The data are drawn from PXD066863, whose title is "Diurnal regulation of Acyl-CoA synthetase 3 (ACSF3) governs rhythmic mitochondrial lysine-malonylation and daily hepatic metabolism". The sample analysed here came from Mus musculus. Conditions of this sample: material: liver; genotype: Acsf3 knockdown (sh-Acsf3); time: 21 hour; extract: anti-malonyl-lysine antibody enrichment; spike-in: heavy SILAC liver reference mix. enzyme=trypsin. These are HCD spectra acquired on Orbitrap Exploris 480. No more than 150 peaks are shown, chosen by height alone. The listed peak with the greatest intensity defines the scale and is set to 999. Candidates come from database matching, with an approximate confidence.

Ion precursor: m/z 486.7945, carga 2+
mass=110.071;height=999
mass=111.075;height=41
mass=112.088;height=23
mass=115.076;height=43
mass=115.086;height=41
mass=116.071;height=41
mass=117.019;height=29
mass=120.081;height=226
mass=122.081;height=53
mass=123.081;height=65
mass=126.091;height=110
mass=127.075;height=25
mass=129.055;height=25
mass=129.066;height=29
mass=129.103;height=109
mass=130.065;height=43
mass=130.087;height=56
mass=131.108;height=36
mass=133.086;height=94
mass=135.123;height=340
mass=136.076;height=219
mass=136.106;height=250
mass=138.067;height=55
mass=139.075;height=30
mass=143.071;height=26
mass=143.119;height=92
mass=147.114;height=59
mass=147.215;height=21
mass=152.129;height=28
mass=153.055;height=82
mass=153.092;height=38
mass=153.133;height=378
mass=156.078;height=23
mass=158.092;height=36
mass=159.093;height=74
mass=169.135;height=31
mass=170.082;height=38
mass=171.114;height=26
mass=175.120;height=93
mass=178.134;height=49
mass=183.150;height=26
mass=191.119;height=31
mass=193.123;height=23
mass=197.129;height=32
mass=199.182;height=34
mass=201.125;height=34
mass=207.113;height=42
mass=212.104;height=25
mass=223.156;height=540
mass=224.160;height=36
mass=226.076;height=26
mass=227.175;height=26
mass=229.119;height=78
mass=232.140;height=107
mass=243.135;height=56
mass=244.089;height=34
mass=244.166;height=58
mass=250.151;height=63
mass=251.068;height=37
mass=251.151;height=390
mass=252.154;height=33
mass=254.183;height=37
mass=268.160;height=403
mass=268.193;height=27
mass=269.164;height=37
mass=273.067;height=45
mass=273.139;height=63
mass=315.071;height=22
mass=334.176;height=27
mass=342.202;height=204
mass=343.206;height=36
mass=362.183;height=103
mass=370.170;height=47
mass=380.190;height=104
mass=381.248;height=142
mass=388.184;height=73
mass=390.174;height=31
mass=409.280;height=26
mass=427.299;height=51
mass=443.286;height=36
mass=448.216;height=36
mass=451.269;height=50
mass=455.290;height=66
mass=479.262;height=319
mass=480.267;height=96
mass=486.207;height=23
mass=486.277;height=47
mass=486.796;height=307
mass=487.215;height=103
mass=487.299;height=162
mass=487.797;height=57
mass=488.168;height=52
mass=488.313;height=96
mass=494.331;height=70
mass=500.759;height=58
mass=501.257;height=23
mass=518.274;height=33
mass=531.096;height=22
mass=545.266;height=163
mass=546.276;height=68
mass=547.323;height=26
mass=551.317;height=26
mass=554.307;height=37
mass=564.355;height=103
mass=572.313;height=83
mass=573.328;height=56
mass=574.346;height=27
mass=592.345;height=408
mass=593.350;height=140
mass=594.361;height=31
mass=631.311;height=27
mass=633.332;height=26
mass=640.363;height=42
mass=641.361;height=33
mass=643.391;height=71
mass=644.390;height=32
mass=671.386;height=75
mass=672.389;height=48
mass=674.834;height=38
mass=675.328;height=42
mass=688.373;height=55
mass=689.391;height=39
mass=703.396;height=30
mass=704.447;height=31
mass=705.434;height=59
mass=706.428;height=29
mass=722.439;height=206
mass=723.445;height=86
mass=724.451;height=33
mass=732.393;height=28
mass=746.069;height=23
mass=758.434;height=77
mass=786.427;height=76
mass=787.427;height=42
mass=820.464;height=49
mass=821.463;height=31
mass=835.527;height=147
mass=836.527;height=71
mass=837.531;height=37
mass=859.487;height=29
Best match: HIEVLIDK(+6.02)
Probability: 99%
Mods: a heavy SILAC label on K8; Calculated monoisotopic mass: 971.5747 Da; Bonds covered: 7 of 7; Protein's organism: Mus musculus
Interpreted peaks:
imm(H): 110.071
imm(H) 13C: 111.075
y1-H2O: 135.123
y1-NH3: 136.106
y1: 153.133
internal-LI-CO: 199.182
internal-EV-CO: 201.125
a2: 223.156
a2 13C: 224.160
internal-LI: 227.175
internal-EV: 229.119
internal-IE: 243.135
y2-H2O: 250.151
b2: 251.151
b2 13C: 252.154
y2: 268.160
y2 13C: 269.164
internal-IEV: 342.202
internal-IEV 13C: 343.206
b3-H2O: 362.183
b3: 380.190
y3: 381.248
a4: 451.269
internal-IEVL: 455.290
b4: 479.262
b4 13C: 480.267
parent++: 486.796
parent++ 13C: 487.299
parent++ 13C2: 487.797
y4: 494.331
a5: 564.355
b5-H2O: 574.346
b5: 592.345
b5 13C: 593.350
b6: 705.434
y6: 722.439
y6 13C: 723.445
y6 13C2: 724.451
b7: 820.464
b7 13C: 821.463
y7: 835.527
y7 13C: 836.527
y7 13C2: 837.531